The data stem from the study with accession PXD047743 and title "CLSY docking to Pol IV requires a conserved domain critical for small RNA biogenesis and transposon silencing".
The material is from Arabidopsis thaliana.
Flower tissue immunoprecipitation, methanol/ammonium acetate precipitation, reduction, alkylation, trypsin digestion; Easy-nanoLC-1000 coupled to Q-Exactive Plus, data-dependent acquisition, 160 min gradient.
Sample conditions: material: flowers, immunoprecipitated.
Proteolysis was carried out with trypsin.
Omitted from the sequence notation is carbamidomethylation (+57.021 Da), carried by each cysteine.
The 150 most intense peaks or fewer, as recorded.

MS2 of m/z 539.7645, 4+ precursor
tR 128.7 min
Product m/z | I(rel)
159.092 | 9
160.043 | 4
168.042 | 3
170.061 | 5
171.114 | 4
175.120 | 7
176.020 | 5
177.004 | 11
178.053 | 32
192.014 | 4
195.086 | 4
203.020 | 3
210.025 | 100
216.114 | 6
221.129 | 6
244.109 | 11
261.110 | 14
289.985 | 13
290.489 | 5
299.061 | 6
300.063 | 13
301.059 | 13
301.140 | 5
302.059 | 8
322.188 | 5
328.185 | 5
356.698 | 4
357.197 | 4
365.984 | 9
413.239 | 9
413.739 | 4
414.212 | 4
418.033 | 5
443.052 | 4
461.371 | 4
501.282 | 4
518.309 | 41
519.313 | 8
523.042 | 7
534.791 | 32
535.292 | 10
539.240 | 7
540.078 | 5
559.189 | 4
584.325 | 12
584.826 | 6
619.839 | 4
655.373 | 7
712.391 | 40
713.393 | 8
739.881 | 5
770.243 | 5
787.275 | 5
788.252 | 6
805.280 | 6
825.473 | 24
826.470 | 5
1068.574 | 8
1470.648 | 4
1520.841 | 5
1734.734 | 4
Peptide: AGSMDNGDGIAVGWLGHPVFR [very high]
Chemical formula: C95H142N28O28S
Precursor mass error: +0.9 ppm
Share of listed intensity explained: 48%
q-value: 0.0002
Protein match: Photosystem II CP47 reaction center protein (psbB, P56777)
Position in protein: 327-347
Species: Arabidopsis thaliana
Annotation: immonium W (159.092), internal GI (171.114), y1 (175.120), internal GH (195.086), internal GW-CO (216.114), internal GW (244.109), y2 (322.188), y5++ (328.185), y6++ (356.698), y7++ (413.239), y7++ isotope (413.739), internal AVGW (414.212), y4-NH3 (501.282), y4 (518.309), y4 isotope (519.313), y9++ (534.791), y9++ isotope (535.292), y10++ (584.325), y10++ isotope (584.826), y11++ (619.839), y5 (655.373), y6 (712.391), y6 isotope (713.393), b9-H2O (787.275), b9-NH3 (788.252), b9 (805.280), y7 (825.473), y7 isotope (826.470), y9 (1068.574)